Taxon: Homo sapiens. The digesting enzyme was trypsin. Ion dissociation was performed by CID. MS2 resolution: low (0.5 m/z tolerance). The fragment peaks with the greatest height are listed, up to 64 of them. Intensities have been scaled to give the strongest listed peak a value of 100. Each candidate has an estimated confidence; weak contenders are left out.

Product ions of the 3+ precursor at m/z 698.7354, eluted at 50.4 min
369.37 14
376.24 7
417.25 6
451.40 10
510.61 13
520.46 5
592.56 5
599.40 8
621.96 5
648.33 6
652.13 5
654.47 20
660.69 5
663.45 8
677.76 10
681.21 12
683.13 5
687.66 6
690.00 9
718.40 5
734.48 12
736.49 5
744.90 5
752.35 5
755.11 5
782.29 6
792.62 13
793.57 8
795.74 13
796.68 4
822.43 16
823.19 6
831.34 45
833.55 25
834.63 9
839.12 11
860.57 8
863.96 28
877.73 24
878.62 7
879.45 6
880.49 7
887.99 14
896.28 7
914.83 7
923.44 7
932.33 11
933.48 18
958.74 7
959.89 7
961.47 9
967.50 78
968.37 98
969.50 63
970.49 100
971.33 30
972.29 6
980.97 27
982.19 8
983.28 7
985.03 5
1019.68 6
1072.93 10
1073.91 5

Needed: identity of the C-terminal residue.
Arginine, i.e. R.

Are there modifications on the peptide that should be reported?
Yes; a TMTpro tag on the N-terminus and a TMTpro tag on K11.

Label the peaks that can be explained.
- 369.37: y3
- 914.83: y5
- 1072.93: y7
- 652.13: y9^2
- 752.35: y11^2
- 592.56: b3
- 663.45: b4
- 792.62: b5
- 863.96: b11^2
- 793.57: b5 iso1
- 1073.91: y7 iso1

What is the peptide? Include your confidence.
(tmtpro)-ASEAEMVSAIK(tmtpro)PPR, very likely